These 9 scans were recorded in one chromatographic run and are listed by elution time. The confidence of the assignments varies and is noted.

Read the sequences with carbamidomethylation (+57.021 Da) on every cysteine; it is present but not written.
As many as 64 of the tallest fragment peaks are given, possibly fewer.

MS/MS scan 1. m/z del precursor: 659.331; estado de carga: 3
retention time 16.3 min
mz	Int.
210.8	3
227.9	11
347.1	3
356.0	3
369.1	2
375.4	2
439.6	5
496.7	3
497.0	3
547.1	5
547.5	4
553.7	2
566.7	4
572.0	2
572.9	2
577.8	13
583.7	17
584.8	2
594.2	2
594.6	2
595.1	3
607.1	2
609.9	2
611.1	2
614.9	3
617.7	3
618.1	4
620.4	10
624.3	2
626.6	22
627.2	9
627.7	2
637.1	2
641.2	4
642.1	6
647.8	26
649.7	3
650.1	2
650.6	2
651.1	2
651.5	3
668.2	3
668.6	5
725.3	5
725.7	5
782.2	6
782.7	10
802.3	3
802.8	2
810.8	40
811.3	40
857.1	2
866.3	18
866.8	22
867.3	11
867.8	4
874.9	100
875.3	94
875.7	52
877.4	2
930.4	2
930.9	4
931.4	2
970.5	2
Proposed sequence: VQQGNNNQTNQRPQPPR (high)
Formula: C79H130N32O28
Share of listed intensity explained: 35%
Matched peaks: [(547.5, "y9++"), (577.8, "y15-H2O+++"), (583.7, "y15+++"), (620.4, "y16-H2O+++"), (624.3, "b6-NH3+"), (626.6, "y16+++"), (641.2, "b6+"), (782.7, "y13++"), (810.8, "y14++"), (874.9, "y15++")]

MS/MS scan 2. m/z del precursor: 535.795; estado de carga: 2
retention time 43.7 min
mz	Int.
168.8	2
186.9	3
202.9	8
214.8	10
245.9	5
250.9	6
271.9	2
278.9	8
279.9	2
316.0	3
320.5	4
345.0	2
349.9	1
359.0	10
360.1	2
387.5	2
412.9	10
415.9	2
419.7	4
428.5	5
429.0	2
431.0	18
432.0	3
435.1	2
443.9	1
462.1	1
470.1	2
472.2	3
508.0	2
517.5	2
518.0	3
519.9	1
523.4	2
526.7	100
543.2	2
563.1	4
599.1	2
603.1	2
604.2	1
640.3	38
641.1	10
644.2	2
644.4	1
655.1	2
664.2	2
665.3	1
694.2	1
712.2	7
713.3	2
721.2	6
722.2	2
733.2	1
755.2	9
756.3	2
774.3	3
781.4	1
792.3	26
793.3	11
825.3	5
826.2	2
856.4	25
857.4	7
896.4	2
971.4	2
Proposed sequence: VDTDPALLAR (high)
Formula: C46H79N13O16
Share of listed intensity explained: 68%
Matched peaks: [(214.8, "b2+"), (245.9, "y2+"), (316.0, "b3+"), (320.5, "y6++"), (359.0, "y3+"), (360.1, "y3+ isotope"), (412.9, "b4-H2O+"), (428.5, "y8++"), (431.0, "b4+"), (432.0, "b4+ isotope"), (472.2, "y4+"), (526.7, "precursor-H2O++"), (640.3, "y6+"), (641.1, "y6+ isotope"), (712.2, "b7+"), (713.3, "b7+ isotope"), (755.2, "y7+"), (756.3, "y7+ isotope"), (825.3, "b8+"), (826.2, "b8+ isotope"), (856.4, "y8+"), (857.4, "y8+ isotope"), (896.4, "b9+"), (971.4, "y9+")]

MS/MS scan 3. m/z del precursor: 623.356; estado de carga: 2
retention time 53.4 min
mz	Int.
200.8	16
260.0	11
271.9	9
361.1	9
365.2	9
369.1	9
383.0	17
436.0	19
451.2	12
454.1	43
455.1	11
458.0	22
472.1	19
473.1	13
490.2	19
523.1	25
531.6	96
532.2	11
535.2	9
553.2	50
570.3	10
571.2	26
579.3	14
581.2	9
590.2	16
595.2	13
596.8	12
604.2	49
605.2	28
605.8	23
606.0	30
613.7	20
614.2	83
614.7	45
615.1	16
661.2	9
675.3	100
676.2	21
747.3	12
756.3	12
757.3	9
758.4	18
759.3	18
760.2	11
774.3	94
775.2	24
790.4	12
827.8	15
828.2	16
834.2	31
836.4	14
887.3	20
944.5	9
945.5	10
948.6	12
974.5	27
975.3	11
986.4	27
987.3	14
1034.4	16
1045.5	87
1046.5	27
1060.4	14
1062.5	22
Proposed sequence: TVASLVANETLK (high)
Formula: C54H96N14O19
Share of listed intensity explained: 53%
Matched peaks: [(200.8, "b2+"), (260.0, "y2+"), (271.9, "b3+"), (361.1, "y3+"), (454.1, "b5-H2O+"), (455.1, "b5-H2O+ isotope"), (472.1, "b5+"), (490.2, "y4+"), (553.2, "b6-H2O+"), (571.2, "b6+"), (604.2, "y5+"), (614.2, "precursor-H2O++"), (675.3, "y6+"), (676.2, "y6+ isotope"), (756.3, "b8+"), (774.3, "y7+"), (775.2, "y7+ isotope"), (887.3, "y8+"), (974.5, "y9+"), (975.3, "y9+ isotope"), (986.4, "b10+"), (987.3, "b10+ isotope"), (1045.5, "y10+"), (1046.5, "y10+ isotope")]

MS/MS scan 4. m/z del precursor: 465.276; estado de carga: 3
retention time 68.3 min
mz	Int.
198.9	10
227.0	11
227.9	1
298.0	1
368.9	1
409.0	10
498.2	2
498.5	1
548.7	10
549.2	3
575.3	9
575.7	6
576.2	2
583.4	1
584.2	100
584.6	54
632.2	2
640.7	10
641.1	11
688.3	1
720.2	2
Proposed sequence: ILATEVTAILHGR (low); or LLATEVTAILHGR (low)
These differ only by I and L, which have the same mass.
Matched peaks for the leading candidate: [(198.9, "a2+"), (227.0, "b2+"), (498.2, "y9++"), (548.7, "y10++"), (575.3, "y11-H2O++"), (584.2, "y11++"), (641.1, "y12++")]

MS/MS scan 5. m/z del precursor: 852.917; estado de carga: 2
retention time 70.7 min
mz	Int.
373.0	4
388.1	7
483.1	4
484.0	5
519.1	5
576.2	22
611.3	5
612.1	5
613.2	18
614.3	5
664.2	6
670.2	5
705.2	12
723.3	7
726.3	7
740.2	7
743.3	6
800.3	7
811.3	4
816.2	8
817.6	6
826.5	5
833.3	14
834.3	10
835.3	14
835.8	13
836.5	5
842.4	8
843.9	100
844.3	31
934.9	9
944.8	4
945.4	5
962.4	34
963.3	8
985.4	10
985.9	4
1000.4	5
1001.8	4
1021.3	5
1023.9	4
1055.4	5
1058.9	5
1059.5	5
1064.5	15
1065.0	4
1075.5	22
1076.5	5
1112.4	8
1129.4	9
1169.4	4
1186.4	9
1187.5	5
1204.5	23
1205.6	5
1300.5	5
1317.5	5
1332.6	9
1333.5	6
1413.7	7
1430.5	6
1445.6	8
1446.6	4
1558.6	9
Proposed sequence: QMLQELEQEGMLQK (high)
Formula: C71H121N19O25S2
Share of listed intensity explained: 65%
Matched peaks: [(373.0, "b3+"), (388.1, "y3+"), (483.1, "b4-H2O+"), (484.0, "b4-NH3+"), (519.1, "y4+"), (576.2, "y5+"), (613.2, "b5-NH3+"), (614.3, "b5-NH3+ isotope"), (705.2, "y6+"), (723.3, "y12++"), (726.3, "b6-NH3+"), (743.3, "b6+"), (816.2, "y7-NH3+"), (833.3, "y7+"), (843.9, "precursor-H2O++"), (945.4, "y8-NH3+"), (962.4, "y8+"), (963.3, "y8+ isotope"), (1000.4, "b8+"), (1075.5, "y9+"), (1076.5, "y9+ isotope"), (1112.4, "b9-NH3+"), (1129.4, "b9+"), (1169.4, "b10-NH3+"), (1186.4, "b10+"), (1204.5, "y10+"), (1205.6, "y10+ isotope"), (1300.5, "b11-NH3+"), (1317.5, "b11+"), (1332.6, "y11+"), (1333.5, "y11+ isotope"), (1430.5, "b12+"), (1445.6, "y12+"), (1446.6, "y12+ isotope"), (1558.6, "b13+")]

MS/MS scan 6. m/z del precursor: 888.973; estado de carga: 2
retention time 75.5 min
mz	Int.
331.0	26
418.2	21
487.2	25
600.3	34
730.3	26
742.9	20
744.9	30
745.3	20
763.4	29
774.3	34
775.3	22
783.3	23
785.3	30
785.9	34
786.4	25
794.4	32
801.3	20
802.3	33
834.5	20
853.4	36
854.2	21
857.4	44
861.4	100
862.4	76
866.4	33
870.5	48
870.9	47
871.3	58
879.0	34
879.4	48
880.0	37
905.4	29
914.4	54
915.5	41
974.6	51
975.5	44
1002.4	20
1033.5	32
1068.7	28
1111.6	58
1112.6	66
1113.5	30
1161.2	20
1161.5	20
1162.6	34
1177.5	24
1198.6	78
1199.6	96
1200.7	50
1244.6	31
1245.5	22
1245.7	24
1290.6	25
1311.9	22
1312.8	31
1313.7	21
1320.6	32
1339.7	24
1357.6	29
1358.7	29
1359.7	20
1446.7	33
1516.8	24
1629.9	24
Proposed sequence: LTELSAEQAAYIGVSPK (high)
Formula: C79H129N19O27
Share of listed intensity explained: 20%
Matched peaks: [(331.0, "y3+"), (418.2, "y8++"), (487.2, "y5+"), (600.3, "y6+"), (745.3, "y7-H2O+"), (763.4, "y7+"), (834.5, "y8+"), (880.0, "precursor-H2O++"), (905.4, "y9+"), (1033.5, "y10+"), (1162.6, "y11+"), (1177.5, "b11+"), (1290.6, "b12+"), (1320.6, "y13+"), (1446.7, "b14+"), (1516.8, "b15-NH3+")]

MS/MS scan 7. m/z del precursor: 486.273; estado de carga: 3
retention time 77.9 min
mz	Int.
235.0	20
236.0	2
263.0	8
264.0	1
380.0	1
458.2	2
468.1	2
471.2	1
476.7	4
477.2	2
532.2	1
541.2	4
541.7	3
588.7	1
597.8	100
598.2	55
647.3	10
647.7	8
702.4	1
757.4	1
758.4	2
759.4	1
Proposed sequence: YVLEHLEDLVVK (high)
Formula: C68H109N15O20
Share of listed intensity explained: 64%
Matched peaks: [(235.0, "a2+"), (263.0, "b2+"), (476.7, "y8++"), (541.2, "y9++"), (597.8, "y10++"), (647.3, "y11++")]

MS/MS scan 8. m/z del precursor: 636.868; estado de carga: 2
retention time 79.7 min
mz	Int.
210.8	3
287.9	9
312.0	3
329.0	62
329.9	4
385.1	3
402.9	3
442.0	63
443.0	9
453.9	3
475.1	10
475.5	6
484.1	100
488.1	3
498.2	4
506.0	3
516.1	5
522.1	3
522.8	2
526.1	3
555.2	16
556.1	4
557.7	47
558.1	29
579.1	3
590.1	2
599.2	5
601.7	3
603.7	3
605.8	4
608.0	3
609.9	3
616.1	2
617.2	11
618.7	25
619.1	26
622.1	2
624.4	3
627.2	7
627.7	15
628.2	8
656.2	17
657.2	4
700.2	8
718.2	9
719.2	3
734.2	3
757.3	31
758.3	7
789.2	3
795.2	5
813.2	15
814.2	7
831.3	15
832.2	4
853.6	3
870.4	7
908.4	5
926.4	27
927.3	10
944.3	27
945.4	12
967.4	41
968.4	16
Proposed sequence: GTFPITTILPGR (high)
Formula: C59H97N15O16
Share of listed intensity explained: 78%
Matched peaks: [(287.9, "b3-H2O+"), (312.0, "y3-NH3+"), (329.0, "y3+"), (385.1, "b4-H2O+"), (402.9, "b4+"), (442.0, "y4+"), (443.0, "y4+ isotope"), (475.1, "y9-H2O++"), (484.1, "y9++"), (488.1, "a5+"), (498.2, "b5-H2O+"), (516.1, "b5+"), (555.2, "y5+"), (556.1, "y5+ isotope"), (557.7, "y10++"), (617.2, "b6+"), (627.7, "precursor-H2O++"), (656.2, "y6+"), (657.2, "y6+ isotope"), (700.2, "b7-H2O+"), (718.2, "b7+"), (719.2, "b7+ isotope"), (757.3, "y7+"), (758.3, "y7+ isotope"), (813.2, "b8-H2O+"), (814.2, "b8-H2O+ isotope"), (831.3, "b8+"), (832.2, "b8+ isotope"), (870.4, "y8+"), (926.4, "b9-H2O+"), (927.3, "b9-H2O+ isotope"), (944.3, "b9+"), (945.4, "b9+ isotope"), (967.4, "y9+"), (968.4, "y9+ isotope")]

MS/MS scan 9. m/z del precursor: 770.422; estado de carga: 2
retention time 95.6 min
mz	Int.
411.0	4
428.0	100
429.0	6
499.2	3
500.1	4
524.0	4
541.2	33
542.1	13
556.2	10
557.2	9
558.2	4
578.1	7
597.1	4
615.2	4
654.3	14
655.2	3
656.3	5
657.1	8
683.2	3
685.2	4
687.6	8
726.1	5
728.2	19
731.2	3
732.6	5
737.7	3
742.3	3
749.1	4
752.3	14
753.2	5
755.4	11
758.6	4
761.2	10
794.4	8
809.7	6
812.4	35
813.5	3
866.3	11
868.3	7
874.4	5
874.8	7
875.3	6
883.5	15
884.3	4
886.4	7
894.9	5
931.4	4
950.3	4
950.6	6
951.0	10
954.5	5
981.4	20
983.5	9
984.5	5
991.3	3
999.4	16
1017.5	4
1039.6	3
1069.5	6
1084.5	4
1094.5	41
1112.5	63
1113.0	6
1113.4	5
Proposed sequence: IDLEDAAGTLIPGVR (high)
Formula: C67H114N18O23
Share of listed intensity explained: 68%
Matched peaks: [(428.0, "y4+"), (429.0, "y4+ isotope"), (541.2, "y5+"), (542.1, "y5+ isotope"), (654.3, "y6+"), (655.2, "y6+ isotope"), (656.3, "y13++"), (657.1, "b6+"), (728.2, "b7+"), (755.4, "y7+"), (761.2, "precursor-H2O++"), (794.4, "y8-H2O+"), (812.4, "y8+"), (813.5, "y8+ isotope"), (868.3, "b9-H2O+"), (883.5, "y9+"), (884.3, "y9+ isotope"), (886.4, "b9+"), (954.5, "y10+"), (981.4, "b10-H2O+"), (999.4, "b10+"), (1069.5, "y11+"), (1084.5, "a11+"), (1094.5, "b11-H2O+"), (1112.5, "b11+")]

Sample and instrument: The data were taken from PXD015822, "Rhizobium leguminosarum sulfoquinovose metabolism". The origin of the sample is Rhizobium cf. leguminosarum. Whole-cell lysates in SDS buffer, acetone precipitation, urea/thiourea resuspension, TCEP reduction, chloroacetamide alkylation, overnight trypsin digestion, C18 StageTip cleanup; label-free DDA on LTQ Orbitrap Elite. Digest: trypsin. Precursors were fragmented using CID; instrument: LTQ Orbitrap Elite. The fragment scans are low resolution (about ±0.5 m/z).